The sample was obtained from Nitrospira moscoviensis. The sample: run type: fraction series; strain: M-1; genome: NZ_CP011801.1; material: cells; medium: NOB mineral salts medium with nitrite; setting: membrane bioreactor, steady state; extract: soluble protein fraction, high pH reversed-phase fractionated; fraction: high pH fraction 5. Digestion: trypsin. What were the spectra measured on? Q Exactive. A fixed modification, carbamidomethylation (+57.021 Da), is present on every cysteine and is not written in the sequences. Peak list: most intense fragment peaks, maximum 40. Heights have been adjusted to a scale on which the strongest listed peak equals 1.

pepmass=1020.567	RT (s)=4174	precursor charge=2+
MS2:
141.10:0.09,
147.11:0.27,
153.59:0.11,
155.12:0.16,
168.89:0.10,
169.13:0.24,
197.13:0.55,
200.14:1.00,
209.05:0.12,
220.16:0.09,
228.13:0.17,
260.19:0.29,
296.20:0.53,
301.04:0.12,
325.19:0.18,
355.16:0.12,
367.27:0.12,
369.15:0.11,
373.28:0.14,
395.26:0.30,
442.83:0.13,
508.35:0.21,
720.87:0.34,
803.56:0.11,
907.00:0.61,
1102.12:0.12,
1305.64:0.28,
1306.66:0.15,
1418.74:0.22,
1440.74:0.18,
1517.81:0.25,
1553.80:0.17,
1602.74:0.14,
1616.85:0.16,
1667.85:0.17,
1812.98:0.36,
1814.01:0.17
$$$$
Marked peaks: 147.11: y1+; 260.19: y2+; 373.28: y3+; 1305.64: y11+; 1418.74: y12+; 1517.81: y13+; 1616.85: y14+; 1812.98: y16+; 907.00: y16++; 228.13: b2+; 325.19: b3+; 1667.85: b15+; 200.14: a2+; 169.13: internal PV-CO; 197.13: internal PV; 296.20: internal PVV; 395.26: internal PVVV
Best match: NIPVVVLTSSREEQDLIK
Est. probability: 99%
Mods: none; Molecular formula: C89H154N24O30; Cleavages seen: 9 of 17; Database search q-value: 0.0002; Source protein: Response regulator receiver protein (NITMOv2_2679, A0A0K2GDQ9); Protein positions: 90-107; Species: Nitrospira moscoviensis; Measured neutral mass: 2039.119 Da; Order taken from the database: N1-I2, T8-D15